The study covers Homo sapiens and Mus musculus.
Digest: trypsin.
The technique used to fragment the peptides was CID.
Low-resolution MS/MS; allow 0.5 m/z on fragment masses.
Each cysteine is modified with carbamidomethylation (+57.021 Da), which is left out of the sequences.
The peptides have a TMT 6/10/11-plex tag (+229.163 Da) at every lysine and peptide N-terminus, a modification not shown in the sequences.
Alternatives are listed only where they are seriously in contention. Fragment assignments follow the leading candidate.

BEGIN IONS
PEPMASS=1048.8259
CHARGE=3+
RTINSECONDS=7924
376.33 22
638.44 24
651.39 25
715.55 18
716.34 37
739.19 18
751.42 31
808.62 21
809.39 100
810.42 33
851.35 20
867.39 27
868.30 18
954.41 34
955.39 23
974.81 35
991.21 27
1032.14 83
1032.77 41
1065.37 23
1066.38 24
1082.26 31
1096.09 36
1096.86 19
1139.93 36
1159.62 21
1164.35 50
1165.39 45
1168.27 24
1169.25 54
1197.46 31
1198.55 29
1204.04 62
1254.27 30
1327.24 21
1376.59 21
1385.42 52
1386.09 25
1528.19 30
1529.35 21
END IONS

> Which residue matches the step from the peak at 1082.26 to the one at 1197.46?
gap=115.20; residue=aspartate (D); residue mass=115.03

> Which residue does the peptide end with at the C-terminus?
Lysine, K.

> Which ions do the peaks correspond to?
376.33 = y(1) | 638.44 = y(3) | 739.19 = y(4) | 867.39 = y(6) | 954.41 = y(7) | 1082.26 = y(8) | 1197.46 = y(9) | 991.21 = y(16)^2+ | 809.39 = b(4) | 1164.35 = b(7) | 651.39 = b(8)^2+ | 751.42 = b(10)^2+ | 808.62 = b(11)^2+ | 974.81 = b(14)^2+ | 1032.14 = b(15)^2+ | 1096.09 = b(16)^2+ | 1139.93 = b(17)^2+ | 1254.27 = b(20)^2+ | 1385.42 = b(22)^2+ | 1065.37 = y(8)-17 | 1168.27 = b(18)^2+ or y(19)^2+ | 1376.59 = b(22)-17^2+ or b(22)-18^2+ | 868.30 = y(6) iso1 | 955.39 = y(7) iso1 | 1165.39 = b(7) iso1 | 1198.55 = y(9) iso1

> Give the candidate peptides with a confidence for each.
MWFDNQIHEADTTEDQSGATFDK - confident, 99%